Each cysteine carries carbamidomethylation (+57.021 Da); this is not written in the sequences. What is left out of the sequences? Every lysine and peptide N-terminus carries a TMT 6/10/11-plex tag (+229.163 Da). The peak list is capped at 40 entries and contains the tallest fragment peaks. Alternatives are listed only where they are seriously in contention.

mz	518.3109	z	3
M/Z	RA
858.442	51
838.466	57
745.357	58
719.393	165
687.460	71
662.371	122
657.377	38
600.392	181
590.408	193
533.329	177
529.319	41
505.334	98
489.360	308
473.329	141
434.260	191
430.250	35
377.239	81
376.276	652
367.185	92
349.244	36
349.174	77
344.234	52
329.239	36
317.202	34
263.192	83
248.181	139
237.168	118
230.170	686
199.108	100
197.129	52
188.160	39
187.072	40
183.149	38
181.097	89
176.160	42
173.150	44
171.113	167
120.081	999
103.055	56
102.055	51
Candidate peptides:
  FGVEGFPTIK	0.99
Mods: only the fixed ones | Formula: C69[13C]8H119N13[15N]2O18 | Calculated mass: 1551.9067 Da | Intensity explained: 75% | Backbone bonds with an ion: 9 of 9 | Species: Emiliania huxleyi | Measured neutral mass: 1551.911 Da | Order taken from the database: none
Fragment assignments: 102.055 (E immonium); 120.081 (F immonium); 171.113 (internal PT-CO); 181.097 (internal PT-H2O); 187.072 (internal EG); 199.108 (internal PT); 230.170 (intact tag); 344.234 (y4^2); 349.244 (a1); 376.276 (y1); 377.239 (b1); 434.260 (b2); 489.360 (y2); 505.334 (a3); 533.329 (b3); 590.408 (y3); 662.371 (b4); 687.460 (y4); 719.393 (b5)

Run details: Species of origin: Emiliania huxleyi. Protease used: trypsin. Instrument: Q Exactive HF, HCD.